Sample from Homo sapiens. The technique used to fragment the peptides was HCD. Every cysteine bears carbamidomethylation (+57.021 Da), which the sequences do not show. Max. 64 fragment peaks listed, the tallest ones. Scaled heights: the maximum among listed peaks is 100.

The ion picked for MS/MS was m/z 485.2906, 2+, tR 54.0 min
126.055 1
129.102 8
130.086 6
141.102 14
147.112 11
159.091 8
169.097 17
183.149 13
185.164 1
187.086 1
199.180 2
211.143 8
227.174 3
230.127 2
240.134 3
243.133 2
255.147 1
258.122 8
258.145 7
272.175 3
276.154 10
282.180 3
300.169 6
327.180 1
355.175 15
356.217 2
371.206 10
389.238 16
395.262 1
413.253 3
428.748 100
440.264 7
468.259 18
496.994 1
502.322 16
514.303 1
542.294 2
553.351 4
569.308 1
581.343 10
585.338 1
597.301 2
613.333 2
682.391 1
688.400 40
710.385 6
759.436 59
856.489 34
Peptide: LPAWLLEK [0.99]
Mods: none
Calculated monoisotopic mass: 968.5695 Da
Precursor mass error: -2.9 ppm
Explained intensity: 96%
Cleavages seen: 7 of 7
Protein: Beta-galactosidase (GLB1, P16278)
Position in protein: 135-142
Species: Homo sapiens
Measured neutral mass: 968.567 Da
Stretches of unproven order: none
Interpreted peaks: 428.75 is y7++, 759.44 is y6, 688.40 is y5, 856.49 is y7, 468.26 is b4, 169.10 is internal PA, 389.24 is y3, 502.32 is y4, 355.18 is internal PAW, 141.10 is internal PA-CO, 183.15 is a2, 147.11 is y1, 371.21 is internal AWL, 581.34 is b5, 276.15 is y2, 211.14 is b2, 159.09 is immonium W, 129.10 is y1-H2O, 258.12 is internal AW, 258.15 is y2-H2O, 440.26 is a4, 710.39 is internal PAWLLE, 130.09 is y1-NH3, 300.17 is internal WL, 553.35 is a5, 272.18 is internal WL-CO, 282.18 is b3, 227.17 is internal LL, 413.25 is internal WLL, 542.29 is internal WLLE, 230.13 is internal AW-CO, 356.22 is internal LLE, 199.18 is internal LL-CO, 243.13 is internal LE